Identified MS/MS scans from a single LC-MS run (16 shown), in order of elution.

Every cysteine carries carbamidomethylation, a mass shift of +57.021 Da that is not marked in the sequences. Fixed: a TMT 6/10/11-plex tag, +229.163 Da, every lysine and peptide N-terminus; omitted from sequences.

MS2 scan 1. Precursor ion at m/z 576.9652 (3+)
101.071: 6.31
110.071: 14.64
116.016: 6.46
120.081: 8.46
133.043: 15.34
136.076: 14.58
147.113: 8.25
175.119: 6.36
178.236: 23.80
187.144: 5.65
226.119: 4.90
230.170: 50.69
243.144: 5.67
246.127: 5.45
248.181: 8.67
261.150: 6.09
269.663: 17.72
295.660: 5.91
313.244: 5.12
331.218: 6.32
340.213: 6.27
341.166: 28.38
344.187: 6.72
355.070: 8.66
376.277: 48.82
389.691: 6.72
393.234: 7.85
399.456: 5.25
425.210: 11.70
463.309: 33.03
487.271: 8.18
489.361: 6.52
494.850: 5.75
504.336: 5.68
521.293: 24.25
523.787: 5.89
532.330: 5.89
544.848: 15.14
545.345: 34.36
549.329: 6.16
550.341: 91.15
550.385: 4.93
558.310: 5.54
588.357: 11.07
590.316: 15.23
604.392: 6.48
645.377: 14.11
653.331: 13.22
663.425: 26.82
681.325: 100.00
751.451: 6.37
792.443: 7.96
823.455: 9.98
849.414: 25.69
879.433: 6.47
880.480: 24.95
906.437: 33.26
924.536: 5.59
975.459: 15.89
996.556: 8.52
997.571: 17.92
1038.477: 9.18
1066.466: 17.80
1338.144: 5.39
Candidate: YQCPAGCLSSK
Reliability: 99%
Annotation: {"y1": 376.28, "y2": 463.31, "y3": 550.34, "y4": 663.43, "y5": 823.46, "y6": 880.48, "b1": 393.23, "b2": 521.29, "b3": 681.33, "b5": 849.41, "b6": 906.44, "b7": 1066.47, "y3-H2O": 532.33, "a3": 653.33, "a7": 1038.48, "int(PAG)": 226.12, "imm Q": 101.07, "imm C(cam)": 133.04, "imm Y": 136.08, "whole tag": 230.17}

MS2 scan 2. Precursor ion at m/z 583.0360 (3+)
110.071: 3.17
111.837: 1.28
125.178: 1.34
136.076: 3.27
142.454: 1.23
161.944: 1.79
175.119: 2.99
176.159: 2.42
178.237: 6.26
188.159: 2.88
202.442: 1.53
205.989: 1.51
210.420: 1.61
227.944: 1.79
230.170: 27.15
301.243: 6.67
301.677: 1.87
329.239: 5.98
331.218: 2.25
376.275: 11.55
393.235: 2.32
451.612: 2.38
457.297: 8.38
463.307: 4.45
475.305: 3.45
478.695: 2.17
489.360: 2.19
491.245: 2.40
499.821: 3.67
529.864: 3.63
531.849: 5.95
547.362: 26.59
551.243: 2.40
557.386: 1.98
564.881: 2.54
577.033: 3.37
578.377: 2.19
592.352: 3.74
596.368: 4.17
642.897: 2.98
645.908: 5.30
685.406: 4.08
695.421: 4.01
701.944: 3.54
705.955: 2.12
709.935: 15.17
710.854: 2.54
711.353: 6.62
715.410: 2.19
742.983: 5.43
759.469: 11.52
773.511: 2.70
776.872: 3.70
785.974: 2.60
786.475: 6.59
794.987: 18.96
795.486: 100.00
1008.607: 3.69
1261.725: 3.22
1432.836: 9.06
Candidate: VQVELKESK
Reliability: 99%
Annotation: {"y1": 376.28, "y2": 463.31, "y3": 592.35, "y4²⁺": 475.31, "y5²⁺": 531.85, "y6²⁺": 596.37, "y7²⁺": 645.91, "y8²⁺": 709.94, "b1": 329.24, "b2": 457.30, "b4": 685.41, "b6²⁺": 578.38, "b7²⁺": 642.90, "a1": 301.24, "precursor-H2O³⁺": 577.03, "whole tag": 230.17}

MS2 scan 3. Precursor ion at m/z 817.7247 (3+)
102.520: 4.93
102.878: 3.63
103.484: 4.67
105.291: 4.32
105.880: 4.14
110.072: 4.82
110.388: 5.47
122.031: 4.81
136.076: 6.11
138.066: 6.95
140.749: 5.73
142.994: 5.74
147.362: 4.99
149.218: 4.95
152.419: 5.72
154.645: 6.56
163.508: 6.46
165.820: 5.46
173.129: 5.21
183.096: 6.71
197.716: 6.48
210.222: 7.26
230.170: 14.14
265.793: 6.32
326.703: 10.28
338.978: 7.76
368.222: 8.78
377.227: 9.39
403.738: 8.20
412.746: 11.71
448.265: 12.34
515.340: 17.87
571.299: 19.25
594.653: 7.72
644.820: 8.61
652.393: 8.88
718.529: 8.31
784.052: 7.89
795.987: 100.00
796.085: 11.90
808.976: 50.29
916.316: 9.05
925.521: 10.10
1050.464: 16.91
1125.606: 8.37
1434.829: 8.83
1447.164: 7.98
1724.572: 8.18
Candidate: TAIHTAAMDM[Oxidation]LGGSGIESQCR
Reliability: 90%
Annotation: {"y10": 1050.46, "b3": 515.34, "b4": 652.39, "b4²⁺": 326.70, "b5²⁺": 377.23, "b6²⁺": 412.75, "b7²⁺": 448.27, "b9²⁺": 571.30, "b10²⁺": 644.82, "b5-H2O²⁺": 368.22, "b6-H2O²⁺": 403.74, "imm H": 110.07, "whole tag": 230.17}

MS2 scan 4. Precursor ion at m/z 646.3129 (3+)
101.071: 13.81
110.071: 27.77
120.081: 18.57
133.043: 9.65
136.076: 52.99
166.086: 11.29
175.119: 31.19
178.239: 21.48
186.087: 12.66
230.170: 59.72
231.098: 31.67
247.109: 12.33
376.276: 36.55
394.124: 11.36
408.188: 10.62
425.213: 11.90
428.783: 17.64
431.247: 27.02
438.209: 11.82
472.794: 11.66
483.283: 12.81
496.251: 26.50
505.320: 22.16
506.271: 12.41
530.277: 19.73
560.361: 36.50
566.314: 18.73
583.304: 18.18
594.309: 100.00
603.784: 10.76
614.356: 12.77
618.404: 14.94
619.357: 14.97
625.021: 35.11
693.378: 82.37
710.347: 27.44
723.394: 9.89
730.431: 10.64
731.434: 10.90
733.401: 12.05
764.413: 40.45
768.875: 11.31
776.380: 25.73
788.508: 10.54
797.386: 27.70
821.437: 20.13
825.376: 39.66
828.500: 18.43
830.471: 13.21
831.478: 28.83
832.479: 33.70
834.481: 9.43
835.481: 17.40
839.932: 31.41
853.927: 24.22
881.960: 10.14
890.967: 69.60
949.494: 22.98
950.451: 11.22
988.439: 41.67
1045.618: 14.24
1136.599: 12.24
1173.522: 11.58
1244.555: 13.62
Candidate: NSYVAGQYDDVASYR
Reliability: 99%
Annotation: {"y1": 175.12, "y3": 425.21, "y4": 496.25, "y6": 710.35, "y7": 825.38, "y8": 988.44, "y10": 1173.52, "y11": 1244.56, "b2": 431.25, "b3": 594.31, "b4": 693.38, "b5": 764.41, "b6": 821.44, "b7": 949.49, "y3-NH3": 408.19, "a3": 566.31, "int(YDD)": 394.12, "imm Q": 101.07, "imm Y": 136.08, "whole tag": 230.17}

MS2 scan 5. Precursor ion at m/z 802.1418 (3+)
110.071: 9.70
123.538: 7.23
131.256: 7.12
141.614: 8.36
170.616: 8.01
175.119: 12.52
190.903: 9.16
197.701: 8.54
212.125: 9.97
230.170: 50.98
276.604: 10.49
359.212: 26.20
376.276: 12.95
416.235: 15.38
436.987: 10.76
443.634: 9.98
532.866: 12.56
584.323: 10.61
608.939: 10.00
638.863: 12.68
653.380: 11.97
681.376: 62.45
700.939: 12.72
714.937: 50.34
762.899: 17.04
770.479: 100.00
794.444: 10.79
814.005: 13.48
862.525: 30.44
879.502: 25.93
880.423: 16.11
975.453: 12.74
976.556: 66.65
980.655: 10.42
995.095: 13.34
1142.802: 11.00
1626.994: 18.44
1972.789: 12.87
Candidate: EGPPAPPPVKPPPSPVNIR
Reliability: 90%
Annotation: {"y1": 175.12, "y8": 879.50, "y9": 976.56, "y13": 1626.99, "y13²⁺": 814.01, "y14²⁺": 862.53, "y17²⁺": 995.10, "b1": 359.21, "b2": 416.24, "b5": 681.38, "b10²⁺": 714.94, "a5": 653.38, "whole tag": 230.17}

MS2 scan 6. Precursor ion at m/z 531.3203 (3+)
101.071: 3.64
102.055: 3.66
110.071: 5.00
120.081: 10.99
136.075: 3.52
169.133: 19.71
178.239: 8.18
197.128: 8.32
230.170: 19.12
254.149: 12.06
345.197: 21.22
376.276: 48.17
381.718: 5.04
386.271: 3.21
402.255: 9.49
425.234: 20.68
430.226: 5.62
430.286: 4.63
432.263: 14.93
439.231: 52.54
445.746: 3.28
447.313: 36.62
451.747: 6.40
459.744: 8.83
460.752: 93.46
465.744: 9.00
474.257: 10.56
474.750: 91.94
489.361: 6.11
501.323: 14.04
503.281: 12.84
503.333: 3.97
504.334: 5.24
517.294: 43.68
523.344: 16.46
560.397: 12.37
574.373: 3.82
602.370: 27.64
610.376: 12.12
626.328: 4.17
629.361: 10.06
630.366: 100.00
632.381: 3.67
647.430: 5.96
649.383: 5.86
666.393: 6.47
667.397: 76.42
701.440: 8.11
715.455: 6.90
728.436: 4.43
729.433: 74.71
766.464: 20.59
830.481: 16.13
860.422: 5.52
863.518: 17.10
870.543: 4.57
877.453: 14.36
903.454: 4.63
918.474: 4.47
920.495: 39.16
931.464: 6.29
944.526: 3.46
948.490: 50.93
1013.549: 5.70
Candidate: TAVEVPVGSFK
Reliability: 99%
Annotation: {"y1": 376.28, "y2": 523.34, "y3": 610.38, "y4": 667.40, "y5": 766.46, "y6": 863.52, "y6²⁺": 432.26, "b2": 402.26, "b3": 501.32, "b4": 630.37, "b5": 729.43, "y4-H2O": 649.38, "a4": 602.37, "a5": 701.44, "int(PVG)": 254.15, "imm E": 102.06, "imm F": 120.08, "whole tag": 230.17}

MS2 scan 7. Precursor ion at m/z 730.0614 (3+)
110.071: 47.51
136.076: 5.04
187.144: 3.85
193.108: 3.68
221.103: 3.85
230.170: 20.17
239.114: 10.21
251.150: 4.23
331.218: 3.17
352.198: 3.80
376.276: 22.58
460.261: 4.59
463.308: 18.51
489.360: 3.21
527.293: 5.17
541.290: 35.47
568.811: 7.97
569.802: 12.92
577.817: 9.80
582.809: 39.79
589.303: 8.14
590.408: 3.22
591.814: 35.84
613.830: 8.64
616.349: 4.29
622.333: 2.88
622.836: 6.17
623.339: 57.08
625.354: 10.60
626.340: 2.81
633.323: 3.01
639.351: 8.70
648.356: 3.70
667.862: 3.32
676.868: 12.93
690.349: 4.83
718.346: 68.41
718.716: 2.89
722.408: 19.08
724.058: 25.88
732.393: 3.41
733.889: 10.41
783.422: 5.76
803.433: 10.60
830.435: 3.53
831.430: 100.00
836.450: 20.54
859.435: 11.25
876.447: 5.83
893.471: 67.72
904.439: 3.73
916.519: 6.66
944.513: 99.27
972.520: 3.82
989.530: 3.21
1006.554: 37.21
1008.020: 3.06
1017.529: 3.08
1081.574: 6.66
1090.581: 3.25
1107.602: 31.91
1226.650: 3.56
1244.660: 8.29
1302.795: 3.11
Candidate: TEEEIIHTLGNVCSK
Reliability: 99%
Annotation: {"y1": 376.28, "y2": 463.31, "y3": 623.34, "y4": 722.41, "y5": 836.45, "y6": 893.47, "y7": 1006.55, "y8": 1107.60, "y9": 1244.66, "y9²⁺": 622.84, "b1": 331.22, "b2": 460.26, "b3": 589.30, "b4": 718.35, "b5": 831.43, "b6": 944.51, "b7": 1081.57, "b7²⁺": 541.29, "b8²⁺": 591.81, "b9²⁺": 648.36, "b10²⁺": 676.87, "b11²⁺": 733.89, "b12²⁺": 783.42, "y6-NH3": 876.45, "y7-NH3": 989.53, "y8-NH3": 1090.58, "y9-H2O": 1226.65, "y9-H2O²⁺": 613.83, "b8-H2O²⁺": 582.81, "b9-H2O²⁺": 639.35, "b10-H2O²⁺": 667.86, "a4": 690.35, "a5": 803.43, "a6": 916.52, "precursor-H2O³⁺": 724.06, "int(HT-H2O)": 221.10, "int(HT)": 239.11, "int(IH)": 251.15, "int(IHT)": 352.20, "imm H": 110.07, "whole tag": 230.17}

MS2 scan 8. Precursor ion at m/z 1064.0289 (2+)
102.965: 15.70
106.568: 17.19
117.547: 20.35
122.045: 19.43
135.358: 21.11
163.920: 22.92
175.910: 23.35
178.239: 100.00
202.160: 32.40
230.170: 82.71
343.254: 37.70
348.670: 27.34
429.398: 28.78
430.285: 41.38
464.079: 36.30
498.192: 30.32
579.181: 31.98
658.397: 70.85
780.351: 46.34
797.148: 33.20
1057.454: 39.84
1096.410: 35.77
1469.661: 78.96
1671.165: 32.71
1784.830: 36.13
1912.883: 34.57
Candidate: LSLDGQNIYNACCTLR
Reliability: 90%
Annotation: {"y6": 780.35, "y8": 1057.45, "y12": 1469.66, "b1": 343.25, "b2": 430.29, "b4": 658.40, "whole tag": 230.17}

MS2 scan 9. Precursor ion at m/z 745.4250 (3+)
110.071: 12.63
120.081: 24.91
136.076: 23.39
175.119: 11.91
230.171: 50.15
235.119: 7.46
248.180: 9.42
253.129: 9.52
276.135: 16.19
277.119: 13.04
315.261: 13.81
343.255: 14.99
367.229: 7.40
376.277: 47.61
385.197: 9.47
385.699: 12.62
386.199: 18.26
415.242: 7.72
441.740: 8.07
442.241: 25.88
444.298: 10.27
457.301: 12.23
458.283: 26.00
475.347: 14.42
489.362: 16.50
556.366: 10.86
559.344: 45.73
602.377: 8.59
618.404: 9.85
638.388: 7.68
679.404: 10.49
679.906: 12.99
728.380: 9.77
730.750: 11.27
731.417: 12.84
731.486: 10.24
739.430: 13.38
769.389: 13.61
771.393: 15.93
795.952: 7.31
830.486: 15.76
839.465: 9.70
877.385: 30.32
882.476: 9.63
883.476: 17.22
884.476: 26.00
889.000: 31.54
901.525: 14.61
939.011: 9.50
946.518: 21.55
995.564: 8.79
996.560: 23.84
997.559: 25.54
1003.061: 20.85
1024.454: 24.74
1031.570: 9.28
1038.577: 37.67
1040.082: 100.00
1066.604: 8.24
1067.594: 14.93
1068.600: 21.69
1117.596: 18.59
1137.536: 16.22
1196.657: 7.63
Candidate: LDVSSVATDTERLELK
Reliability: 99%
Annotation: {"y1": 376.28, "y2": 489.36, "y3": 618.40, "y4": 731.49, "y5²⁺": 444.30, "y7²⁺": 559.34, "y12²⁺": 795.95, "y13²⁺": 839.47, "y14²⁺": 889.00, "y15²⁺": 946.52, "b1": 343.26, "b2": 458.28, "b5": 731.42, "b6": 830.49, "b7": 901.53, "b9": 1117.60, "a1": 315.26, "precursor-H2O³⁺": 739.43, "whole tag": 230.17}

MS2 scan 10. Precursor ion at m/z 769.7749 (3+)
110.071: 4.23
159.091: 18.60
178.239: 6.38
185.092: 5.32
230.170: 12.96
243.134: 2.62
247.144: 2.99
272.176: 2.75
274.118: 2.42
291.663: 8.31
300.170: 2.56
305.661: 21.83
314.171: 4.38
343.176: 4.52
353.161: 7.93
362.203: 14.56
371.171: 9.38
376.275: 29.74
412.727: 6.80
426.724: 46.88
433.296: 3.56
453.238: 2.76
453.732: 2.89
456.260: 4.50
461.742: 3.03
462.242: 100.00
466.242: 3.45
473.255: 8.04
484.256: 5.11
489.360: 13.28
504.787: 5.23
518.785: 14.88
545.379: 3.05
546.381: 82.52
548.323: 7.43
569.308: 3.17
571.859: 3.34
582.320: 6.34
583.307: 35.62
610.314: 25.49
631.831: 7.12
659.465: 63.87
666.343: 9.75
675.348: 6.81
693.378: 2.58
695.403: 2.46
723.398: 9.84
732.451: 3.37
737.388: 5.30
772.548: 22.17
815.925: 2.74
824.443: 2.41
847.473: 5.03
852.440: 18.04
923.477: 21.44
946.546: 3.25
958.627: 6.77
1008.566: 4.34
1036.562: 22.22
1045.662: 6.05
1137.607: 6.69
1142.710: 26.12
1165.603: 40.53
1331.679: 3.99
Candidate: ENHLEALEPSWLLGLK
Reliability: 99%
Annotation: {"y1": 376.28, "y2": 489.36, "y3": 546.38, "y4": 659.47, "y5": 772.55, "y6": 958.63, "y7": 1045.66, "y8": 1142.71, "y8²⁺": 571.86, "b2": 473.26, "b3": 610.31, "b3²⁺": 305.66, "b4": 723.40, "b4²⁺": 362.20, "b5": 852.44, "b5²⁺": 426.72, "b6": 923.48, "b6²⁺": 462.24, "b7": 1036.56, "b7²⁺": 518.79, "b8": 1165.60, "b8²⁺": 583.31, "b9²⁺": 631.83, "b10²⁺": 675.35, "b6-H2O²⁺": 453.24, "b6-NH3²⁺": 453.73, "b10-H2O": 1331.68, "b10-H2O²⁺": 666.34, "b12-H2O²⁺": 815.93, "a3": 582.32, "a4": 695.40, "a5": 824.44, "a7": 1008.57, "a8": 1137.61, "int(PS)": 185.09, "int(LE)": 243.13, "int(WL-CO)": 272.18, "int(SW)": 274.12, "int(WL)": 300.17, "int(LEA)": 314.17, "int(PSW-H2O)": 353.16, "int(PSW)": 371.17, "int(PSWL)": 484.26, "imm H": 110.07, "imm W": 159.09, "whole tag": 230.17}

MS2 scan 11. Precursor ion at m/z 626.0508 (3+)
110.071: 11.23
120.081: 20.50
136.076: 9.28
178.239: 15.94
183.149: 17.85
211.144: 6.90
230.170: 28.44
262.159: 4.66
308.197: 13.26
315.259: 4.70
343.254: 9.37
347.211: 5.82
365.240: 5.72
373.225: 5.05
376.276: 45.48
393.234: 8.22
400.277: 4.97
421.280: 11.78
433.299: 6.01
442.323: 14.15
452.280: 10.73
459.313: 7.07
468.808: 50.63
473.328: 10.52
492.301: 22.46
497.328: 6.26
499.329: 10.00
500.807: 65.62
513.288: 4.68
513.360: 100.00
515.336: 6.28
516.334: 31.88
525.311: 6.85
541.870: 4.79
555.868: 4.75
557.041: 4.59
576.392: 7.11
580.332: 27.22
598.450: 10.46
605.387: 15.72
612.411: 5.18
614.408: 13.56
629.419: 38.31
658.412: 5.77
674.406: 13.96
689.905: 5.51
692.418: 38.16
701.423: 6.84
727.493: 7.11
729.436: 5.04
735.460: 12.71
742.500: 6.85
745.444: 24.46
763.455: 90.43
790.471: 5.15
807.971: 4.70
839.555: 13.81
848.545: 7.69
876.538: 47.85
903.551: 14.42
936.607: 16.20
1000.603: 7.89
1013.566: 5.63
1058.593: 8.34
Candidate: YVISAIPPILGM[Oxidation]K
Reliability: 99%
Annotation: {"y1": 376.28, "y2²⁺": 262.16, "y3": 580.33, "y4²⁺": 347.21, "y6": 903.55, "y6²⁺": 452.28, "y7": 1000.60, "y7²⁺": 500.81, "b1": 393.23, "b2": 492.30, "b3": 605.39, "b4": 692.42, "b5": 763.46, "b6": 876.54, "y2-CH4SO": 459.31, "y3-CH4SO": 516.33, "y4-CH4SO": 629.42, "y5-CH4SO": 742.50, "y6-CH4SO": 839.56, "y7-CH4SO": 936.61, "y7-CH4SO²⁺": 468.81, "b4-H2O": 674.41, "b5-H2O": 745.44, "a1": 365.24, "a5": 735.46, "a6": 848.55, "int(IP-CO)": 183.15, "int(IP)": 211.14, "int(IPP)": 308.20, "int(IPPI)": 421.28, "imm Y": 136.08, "whole tag": 230.17}

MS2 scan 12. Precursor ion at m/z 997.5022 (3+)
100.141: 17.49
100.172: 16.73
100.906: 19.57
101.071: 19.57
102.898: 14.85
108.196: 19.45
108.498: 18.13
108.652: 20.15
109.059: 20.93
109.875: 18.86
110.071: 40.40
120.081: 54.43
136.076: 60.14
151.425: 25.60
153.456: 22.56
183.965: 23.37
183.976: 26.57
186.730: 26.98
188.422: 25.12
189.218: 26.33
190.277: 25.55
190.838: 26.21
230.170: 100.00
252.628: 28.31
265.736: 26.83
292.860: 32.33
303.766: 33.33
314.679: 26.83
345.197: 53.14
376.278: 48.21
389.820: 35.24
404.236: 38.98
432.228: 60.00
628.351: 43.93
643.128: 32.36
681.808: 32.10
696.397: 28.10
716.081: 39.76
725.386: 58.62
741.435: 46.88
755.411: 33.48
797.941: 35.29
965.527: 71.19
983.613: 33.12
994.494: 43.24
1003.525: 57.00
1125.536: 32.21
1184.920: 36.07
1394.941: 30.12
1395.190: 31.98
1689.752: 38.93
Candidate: DSPVLFDFFEDTQPYRDQANK
Reliability: 90%
Annotation: {"y1": 376.28, "y10²⁺": 725.39, "y14²⁺": 994.49, "y16²⁺": 1125.54, "b1": 345.20, "b2": 432.23, "b4": 628.35, "b5": 741.44, "b7": 1003.53, "a2": 404.24, "imm Q": 101.07, "imm F": 120.08, "imm Y": 136.08, "whole tag": 230.17}

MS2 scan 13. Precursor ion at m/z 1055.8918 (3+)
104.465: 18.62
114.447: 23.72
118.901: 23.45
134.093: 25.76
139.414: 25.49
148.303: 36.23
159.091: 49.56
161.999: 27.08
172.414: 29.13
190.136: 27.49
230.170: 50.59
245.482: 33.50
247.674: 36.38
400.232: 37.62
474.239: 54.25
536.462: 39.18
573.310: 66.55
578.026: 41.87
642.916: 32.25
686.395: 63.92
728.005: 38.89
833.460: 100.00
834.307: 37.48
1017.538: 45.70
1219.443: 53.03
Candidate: DEVLFPSWEALFSGSSEGQLKPGAR
Reliability: 90%
Annotation: {"y4": 400.23, "b2": 474.24, "b3": 573.31, "b4": 686.40, "b5": 833.46, "b7": 1017.54, "imm W": 159.09, "whole tag": 230.17}

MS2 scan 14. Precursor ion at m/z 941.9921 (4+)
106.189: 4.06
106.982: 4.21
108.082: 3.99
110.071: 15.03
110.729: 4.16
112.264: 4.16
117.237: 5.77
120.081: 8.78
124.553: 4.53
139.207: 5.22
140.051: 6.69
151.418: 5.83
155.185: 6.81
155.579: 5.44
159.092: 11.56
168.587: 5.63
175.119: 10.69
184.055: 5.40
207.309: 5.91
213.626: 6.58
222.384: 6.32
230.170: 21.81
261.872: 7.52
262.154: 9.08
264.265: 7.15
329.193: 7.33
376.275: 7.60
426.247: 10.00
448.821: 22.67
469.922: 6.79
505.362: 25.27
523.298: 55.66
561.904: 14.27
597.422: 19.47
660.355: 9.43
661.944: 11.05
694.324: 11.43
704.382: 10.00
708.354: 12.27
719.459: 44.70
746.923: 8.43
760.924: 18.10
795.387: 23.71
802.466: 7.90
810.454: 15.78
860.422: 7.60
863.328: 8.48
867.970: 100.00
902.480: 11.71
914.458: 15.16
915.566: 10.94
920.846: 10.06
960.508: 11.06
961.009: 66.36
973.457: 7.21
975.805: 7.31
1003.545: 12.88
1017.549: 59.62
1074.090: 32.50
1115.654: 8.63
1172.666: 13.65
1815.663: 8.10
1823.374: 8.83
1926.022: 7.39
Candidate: YDADLENKLVDWIILQCAEDIEHPPPGR
Reliability: 99%
Annotation: {"y1": 175.12, "y3": 329.19, "y4": 426.25, "y4²⁺": 213.63, "y5": 523.30, "y5²⁺": 262.15, "y6": 660.36, "y8": 902.48, "b4": 694.32, "b8²⁺": 704.38, "b9²⁺": 760.92, "b10²⁺": 810.45, "b11²⁺": 867.97, "b12²⁺": 961.01, "b13²⁺": 1017.55, "b14²⁺": 1074.09, "y16-NH3²⁺": 914.46, "imm H": 110.07, "imm W": 159.09, "whole tag": 230.17}

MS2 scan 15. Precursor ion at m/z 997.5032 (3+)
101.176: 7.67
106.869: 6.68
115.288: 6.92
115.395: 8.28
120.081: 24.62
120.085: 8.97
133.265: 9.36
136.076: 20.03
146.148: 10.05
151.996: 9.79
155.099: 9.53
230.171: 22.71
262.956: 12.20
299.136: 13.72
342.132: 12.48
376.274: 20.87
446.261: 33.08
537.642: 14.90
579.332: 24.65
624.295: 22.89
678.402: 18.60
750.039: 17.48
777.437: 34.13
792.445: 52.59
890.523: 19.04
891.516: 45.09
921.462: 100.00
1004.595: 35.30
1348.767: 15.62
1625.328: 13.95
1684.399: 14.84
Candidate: TTFVNVIASGQFSEDMIPTVGFNMR
Reliability: 90%
Annotation: {"y5": 624.30, "y8": 921.46, "b3": 579.33, "b4": 678.40, "b5": 792.45, "b6": 891.52, "b7": 1004.60, "imm F": 120.08, "whole tag": 230.17}

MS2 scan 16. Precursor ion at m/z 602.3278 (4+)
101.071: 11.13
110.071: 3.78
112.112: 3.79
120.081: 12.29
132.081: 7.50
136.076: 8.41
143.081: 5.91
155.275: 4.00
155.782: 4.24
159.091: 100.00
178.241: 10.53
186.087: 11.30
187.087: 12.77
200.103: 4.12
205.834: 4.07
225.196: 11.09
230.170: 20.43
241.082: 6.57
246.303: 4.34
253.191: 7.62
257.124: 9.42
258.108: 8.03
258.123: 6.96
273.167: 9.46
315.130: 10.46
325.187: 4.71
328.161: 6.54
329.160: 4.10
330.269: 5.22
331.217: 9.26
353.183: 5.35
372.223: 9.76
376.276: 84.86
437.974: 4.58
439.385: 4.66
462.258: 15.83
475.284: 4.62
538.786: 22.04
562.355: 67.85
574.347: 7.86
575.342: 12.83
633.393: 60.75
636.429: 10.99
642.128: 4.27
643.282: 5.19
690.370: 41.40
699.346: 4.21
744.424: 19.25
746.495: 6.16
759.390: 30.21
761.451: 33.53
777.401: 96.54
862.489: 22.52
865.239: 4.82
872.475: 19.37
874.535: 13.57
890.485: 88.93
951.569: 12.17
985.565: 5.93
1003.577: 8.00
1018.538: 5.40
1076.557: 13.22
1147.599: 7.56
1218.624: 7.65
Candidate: TMLDSLWAAGQELQAWK
Reliability: 99%
Annotation: {"y1": 376.28, "y2": 562.36, "y3": 633.39, "y4": 761.45, "y5": 874.54, "y6": 1003.58, "b1": 331.22, "b2": 462.26, "b3": 575.34, "b4": 690.37, "b5": 777.40, "b6": 890.49, "b7": 1076.56, "b8": 1147.60, "y2-NH3²⁺": 273.17, "y4-NH3": 744.42, "y6-H2O": 985.57, "b5-H2O": 759.39, "b6-H2O": 872.48, "a6": 862.49, "int(AA)": 143.08, "int(GQ)": 186.09, "int(QA)": 200.10, "int(AGQ)": 257.12, "int(QE)": 258.11, "int(WA)": 258.12, "int(GQE)": 315.13, "int(AAGQ)": 328.16, "int(WAA)": 329.16, "imm Q": 101.07, "imm W": 159.09, "whole tag": 230.17}

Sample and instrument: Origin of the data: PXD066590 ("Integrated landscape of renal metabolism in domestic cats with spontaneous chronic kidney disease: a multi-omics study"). The sample was obtained from Felis catus. Experimental condition: material: kidney medulla. The protease used was trypsin. Spectra were acquired on Orbitrap Fusion Lumos.